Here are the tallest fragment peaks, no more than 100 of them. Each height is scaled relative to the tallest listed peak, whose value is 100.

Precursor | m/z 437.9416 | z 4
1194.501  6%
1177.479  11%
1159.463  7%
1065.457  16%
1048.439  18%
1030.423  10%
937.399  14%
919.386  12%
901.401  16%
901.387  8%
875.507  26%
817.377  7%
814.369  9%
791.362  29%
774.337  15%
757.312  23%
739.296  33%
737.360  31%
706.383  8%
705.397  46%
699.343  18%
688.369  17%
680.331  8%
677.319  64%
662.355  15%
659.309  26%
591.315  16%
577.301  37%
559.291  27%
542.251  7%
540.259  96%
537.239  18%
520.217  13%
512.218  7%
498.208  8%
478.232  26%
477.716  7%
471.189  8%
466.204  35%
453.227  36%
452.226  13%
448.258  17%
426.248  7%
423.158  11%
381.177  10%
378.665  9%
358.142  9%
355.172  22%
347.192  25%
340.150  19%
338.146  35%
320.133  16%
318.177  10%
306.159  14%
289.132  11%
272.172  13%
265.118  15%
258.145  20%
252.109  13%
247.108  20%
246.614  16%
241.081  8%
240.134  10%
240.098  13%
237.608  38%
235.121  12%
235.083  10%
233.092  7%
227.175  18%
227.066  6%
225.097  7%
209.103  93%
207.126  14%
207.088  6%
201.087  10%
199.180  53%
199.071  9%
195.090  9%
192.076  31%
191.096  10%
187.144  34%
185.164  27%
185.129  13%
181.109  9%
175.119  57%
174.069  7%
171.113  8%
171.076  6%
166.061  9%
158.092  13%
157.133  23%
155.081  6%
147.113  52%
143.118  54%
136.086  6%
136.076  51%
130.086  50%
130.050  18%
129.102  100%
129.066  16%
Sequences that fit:
- AHEQAEEYNHSFMR, 99%
Molecular formula: C74H105N23O25S; Monoisotopic mass: 1747.7373 Da; Cleavages seen: 11 of 13; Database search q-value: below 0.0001
Fragment assignments: 136.076 is imm(Y), 158.092 is y1-NH3, 175.119 is y1, 181.109 is a2, 209.103 is b2, 289.132 is y2-NH3, 306.159 is y2, 320.133 is b3-H2O, 338.146 is b3, 453.227 is y3, 466.204 is b4, 471.189 is b8-NH3 2+, 477.716 is y7 2+, 520.217 is b5-NH3, 537.239 is b5, 540.259 is y4, 659.309 is y5-H2O, 677.319 is y5, 774.337 is y6-NH3, 791.362 is y6, 937.399 is y7-NH3, 1065.457 is y8-H2O, 1194.501 is y9-H2O
Another precursor seems to contribute: ILLASDGSEHAAK/3 at m/z 437.90, with 147.113 is y1, 227.175 is b2, 426.248 is y4, 699.343 is y7, 814.369 is y8, 901.401 is y9

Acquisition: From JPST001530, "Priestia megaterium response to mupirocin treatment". The sample was taken from Priestia megaterium NBRC 15308 = ATCC 14581. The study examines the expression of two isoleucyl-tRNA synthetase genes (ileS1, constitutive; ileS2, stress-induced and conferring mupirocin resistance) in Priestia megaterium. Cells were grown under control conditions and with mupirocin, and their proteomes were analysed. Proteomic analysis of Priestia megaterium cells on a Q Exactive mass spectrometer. The sample: strain: NBRC 15308 (ATCC 14581). Proteolysis was carried out with trypsin. Which instrument? Q Exactive.